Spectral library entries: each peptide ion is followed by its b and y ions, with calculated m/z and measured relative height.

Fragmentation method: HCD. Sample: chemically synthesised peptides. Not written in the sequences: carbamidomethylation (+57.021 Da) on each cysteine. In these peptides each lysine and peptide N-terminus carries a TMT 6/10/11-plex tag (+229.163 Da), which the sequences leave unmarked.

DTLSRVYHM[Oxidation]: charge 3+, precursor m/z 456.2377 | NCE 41
166.0532, 19 y1
303.1122, 3 y2
345.1971, 25 b1
401.7346, 100 b5^2+
446.2448, 39 b2
451.2689, 25 b6^2+
532.8005, 23 b7^2+
559.3289, 23 b3
601.3300, 2 b8^2+
646.3609, 18 b4
802.4620, 3 b5
901.5305, 2 b6
1064.5938, 2 b7

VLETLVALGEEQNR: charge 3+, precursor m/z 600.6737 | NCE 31
175.1190, 3 y1
289.1619, 2 y2
417.2205, 7 y3
423.2092, 5 y7^2+
546.2631, 13 y4
571.3653, 7 b3
672.4130, 36 b4
675.3057, 16 y5
732.3271, 100 y6
785.4970, 76 b5
845.4112, 32 y7
884.5654, 21 b6
916.4483, 32 y8
955.6025, 32 b7
1015.5167, 7 y9

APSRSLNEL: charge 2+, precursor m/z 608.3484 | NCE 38
132.1019, 7 y1
261.1445, 3 y2
301.2073, 100 b1
321.2003, 24 b4^2+
364.7163, 12 b5^2+
375.1874, 4 y3
398.2601, 3 b2
421.2583, 6 b6^2+
458.2484, 1 y8^2+
478.2798, 24 b7^2+
485.2921, 11 b3
542.8011, 47 b8^2+
641.3932, 3 b4
731.4046, 2 y6
818.4366, 3 y7
841.5093, 2 b6
915.4894, 56 y8
955.5522, 2 b7

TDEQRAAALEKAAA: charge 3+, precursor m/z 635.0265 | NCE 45
161.0921, 5 y2
331.2179, 19 b1
430.2272, 20 b5^2+
446.2448, 100 b2
465.7458, 5 b6^2+
487.2976, 8 y8^2+
501.2643, 9 b7^2+
536.7828, 14 b8^2+
575.2874, 56 b3
589.3871, 24 y4
593.3249, 11 b9^2+
657.8462, 23 b10^2+
664.8960, 13 y11^2+
703.3460, 21 b4
718.4297, 19 y5
729.4173, 13 y12^2+
831.5137, 14 y6
859.4471, 5 b5
902.5508, 14 y7
973.5880, 8 y8
1001.5214, 4 b7
1044.6251, 14 y9
1072.5585, 5 b8
1314.6851, 9 b10

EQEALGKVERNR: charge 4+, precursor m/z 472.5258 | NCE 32
175.1190, 15 y1
223.1351, 24 y3^2+
289.1619, 3 y2
359.2128, 18 b1
363.2226, 6 y7^3+
400.9173, 12 y8^3+
424.5964, 100 y9^3+
467.6106, 6 y10^3+
487.2714, 42 b2
510.2968, 18 y11^3+
515.8196, 3 y6^2+
533.6470, 12 b10^3+
544.3303, 52 y7^2+
571.6614, 45 b11^3+
600.8724, 45 y8^2+
607.8609, 12 b7^2+
616.3140, 97 b3
636.3909, 21 y9^2+
657.3951, 3 b8^2+
687.3511, 55 b4
700.9122, 9 y10^2+
721.9164, 15 b9^2+
764.9415, 3 y11^2+

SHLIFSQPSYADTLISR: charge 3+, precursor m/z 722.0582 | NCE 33
175.1190, 8 y1
227.6342, 6 b2^2+
262.1510, 8 y2
284.1762, 66 b3^2+
317.2022, 5 b1
340.7183, 89 b4^2+
375.2350, 7 y3
414.2525, 41 b5^2+
454.2611, 71 b2
457.7685, 21 b6^2+
469.7507, 1 y8^2+
488.3191, 6 y4
521.7978, 17 b7^2+
561.7931, 31 y10^2+
567.3452, 100 b3
570.3242, 2 b8^2+
589.3668, 37 y5
613.8402, 1 b9^2+
680.4293, 66 b4
704.3937, 21 y6
775.4308, 28 y7
827.4977, 17 b5
914.5297, 10 b6
938.4942, 20 y8
1025.5262, 24 y9
1042.5883, 12 b7
1122.5790, 89 y10
1250.6376, 2 y11
1337.6696, 4 y12
1484.7380, 3 y13

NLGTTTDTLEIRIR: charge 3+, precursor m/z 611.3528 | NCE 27
175.1190, 20 y1
279.1977, 32 y4^2+
288.2030, 5 y2
344.2131, 5 b1
450.7849, 100 y7^2+
457.2972, 6 b2
508.2984, 5 y8^2+
514.3187, 4 b3
557.3882, 2 y4
609.3461, 3 y10^2+
615.3663, 10 b4
686.4308, 5 y5
688.3806, 6 y12^2+
716.4140, 6 b5
744.9227, 6 y13^2+
772.9277, 13 b12^2+
829.4697, 14 b13^2+
932.4886, 31 b7
1275.6630, 3 b10

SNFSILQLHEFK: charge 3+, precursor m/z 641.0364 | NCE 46
317.2022, 9 b1
376.2757, 30 y1
395.2265, 5 y4^2+
431.2452, 34 b2
523.3442, 49 y2
578.3136, 42 b3
652.3867, 35 y3
665.3456, 100 b4
778.4297, 52 b5
789.4457, 12 y4
891.5137, 19 b6
902.5297, 3 y5
1019.5723, 9 b7

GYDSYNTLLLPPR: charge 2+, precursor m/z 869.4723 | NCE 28
175.1190, 12 y1
272.1717, 4 y2
287.1917, 14 b1
369.2245, 80 y3
450.2550, 10 b2
482.3085, 17 y4
565.2819, 100 b3
595.3926, 6 y5
652.3140, 9 b4
708.4767, 3 y6
809.5244, 6 y7
815.3773, 10 b5
923.5673, 6 y8
929.4202, 5 b6
1030.4679, 9 b7
1086.6306, 5 y9
1143.5520, 16 b8
1173.6626, 38 y10
1256.6360, 21 b9
1288.6896, 6 y11
1369.7201, 26 b10
1451.7529, 4 y12

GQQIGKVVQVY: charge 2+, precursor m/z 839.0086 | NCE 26
182.0812, 1 y1
287.1917, 1 b1
409.2082, 2 y3
415.2502, 4 b2
535.8398, 6 b6^2+
543.3088, 7 b3
585.3740, 16 b7^2+
634.9082, 42 b8^2+
656.3929, 7 b4
698.9374, 82 b9^2+
748.4717, 100 b10^2+
964.6029, 2 y6
1021.6243, 14 y7
1070.6722, 2 b6
1134.7084, 5 y8
1169.7407, 5 b7
1262.7670, 5 y9
1268.8091, 8 b8

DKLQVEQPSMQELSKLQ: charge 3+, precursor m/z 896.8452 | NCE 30
147.0764, 3 y1
260.1605, 3 y2
345.1971, 7 b1
408.2732, 3 b3^2+
472.3025, 11 b4^2+
521.8367, 13 b5^2+
586.3580, 36 b6^2+
617.4184, 8 y3
650.3873, 100 b7^2+
695.3841, 18 y10^2+
698.9136, 5 b8^2+
704.4504, 20 y4
742.4297, 16 b9^2+
807.9499, 10 b10^2+
815.5391, 2 b3
817.5345, 15 y5
871.9792, 13 b11^2+
936.5005, 15 b12^2+
937.4982, 3 y14^2+
943.5977, 3 b4
946.5771, 11 y6
993.0425, 7 b13^2+
1036.5586, 3 b14^2+
1042.6661, 3 b5
1074.6356, 10 y7
1171.7087, 8 b6
1172.6692, 5 y16^2+
1205.6761, 5 y8
1292.7081, 3 y9
1299.7672, 13 b7
1389.7609, 21 y10
1517.8195, 2 y11

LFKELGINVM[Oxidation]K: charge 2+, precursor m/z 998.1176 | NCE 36
343.2543, 59 b1
376.2757, 86 y1
490.3227, 31 b2
523.3112, 14 y2
545.3572, 7 b5^2+
573.8680, 10 b6^2+
622.3796, 7 y3
630.4100, 10 b7^2+
687.4315, 41 b8^2+
736.4225, 14 y4
736.9657, 21 b9^2+
826.9941, 10 y10^2+
847.5806, 48 b3
849.5065, 7 y5
906.5280, 14 y6
976.6232, 100 b4
1019.6121, 14 y7
1089.7073, 59 b5
1146.7288, 62 b6
1148.6547, 10 y8
1259.8127, 59 b7
1373.8557, 62 b8
1472.9241, 31 b9
1505.9126, 3 y9
1652.9810, 3 y10

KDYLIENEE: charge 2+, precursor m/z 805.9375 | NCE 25
148.0604, 1 y1
277.1030, 4 y2
391.1460, 7 y3
489.8049, 31 b4^2+
520.1885, 4 y4
546.3469, 50 b5^2+
587.4281, 4 b1
610.8682, 59 b6^2+
633.2726, 3 y5
667.8896, 50 b7^2+
702.4550, 18 b2
732.4109, 100 b8^2+
746.3567, 1 y6
865.5184, 4 b3
909.4200, 6 y7
978.6024, 12 b4
1091.6865, 15 b5
1220.7291, 11 b6
1334.7720, 3 b7